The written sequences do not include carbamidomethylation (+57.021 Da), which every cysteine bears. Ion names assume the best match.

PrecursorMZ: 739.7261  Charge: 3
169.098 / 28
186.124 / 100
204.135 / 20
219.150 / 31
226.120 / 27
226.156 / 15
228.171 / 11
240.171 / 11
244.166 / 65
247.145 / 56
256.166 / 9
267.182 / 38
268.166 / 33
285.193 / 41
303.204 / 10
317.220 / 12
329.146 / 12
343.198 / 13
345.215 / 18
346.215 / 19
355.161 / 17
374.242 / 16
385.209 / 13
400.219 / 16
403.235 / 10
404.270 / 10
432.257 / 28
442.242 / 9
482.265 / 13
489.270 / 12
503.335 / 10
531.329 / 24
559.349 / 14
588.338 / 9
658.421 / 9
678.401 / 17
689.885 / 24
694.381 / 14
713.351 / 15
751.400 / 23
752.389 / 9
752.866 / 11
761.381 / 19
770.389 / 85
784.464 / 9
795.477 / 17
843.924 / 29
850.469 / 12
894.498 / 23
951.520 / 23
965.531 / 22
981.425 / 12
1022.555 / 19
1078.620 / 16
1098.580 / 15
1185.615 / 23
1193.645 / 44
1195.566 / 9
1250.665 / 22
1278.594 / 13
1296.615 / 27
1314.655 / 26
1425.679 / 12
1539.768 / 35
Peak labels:
- 186.124: b(2)
- 770.389: y(14)++
- 244.166: y(2)
- 247.145: internal VF
- 285.193: b(3)
- 267.182: b(3)-H2O
- 1539.768: y(14)
- 268.166: b(3)-NH3
- 219.150: internal VF-CO
- 843.924: y(15)++
- 432.257: b(4)
- 169.098: b(2)-NH3
- 226.120: internal PQ
- 1314.655: y(12)
- 531.329: b(5)
- 1185.615: y(11)
- 761.381: y(14)-H2O++
- 346.215: internal VFV
- 345.215: y(3)
- 795.477: y(7)
- 678.401: b(6)
- 355.161: internal PQE
- 1098.580: y(10)
- 226.156: y(2)-H2O
- 713.351: y(13)-NH3++
- 559.349: y(5)
- 1425.679: y(13)-NH3
- 228.171: internal KV
- 404.270: a(4)
- 503.335: a(5)
- 658.421: y(6)
Candidates, best first:
1) GKVFVFPQESSTDHVTLTPK (confidence 99%)
Mods: none; Calculated mass: 2216.1477 Da; Precursor error: +3.9 ppm; Share of listed intensity explained: 63%; Backbone bonds with an ion: 13 of 19; Order not fixed by the main ion series: G1-K2, P7-Q8, S11-D13, T16-L17, P19-K20

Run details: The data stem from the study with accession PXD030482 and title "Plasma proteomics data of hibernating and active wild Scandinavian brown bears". Origin (species): Ursus arctos arctos. Sample details: material: blood plasma (EDTA); extract: 50K MWCO filter permeate. Enzymatic digestion was performed using trypsin. Precursors were fragmented using HCD; instrument: Q Exactive HF.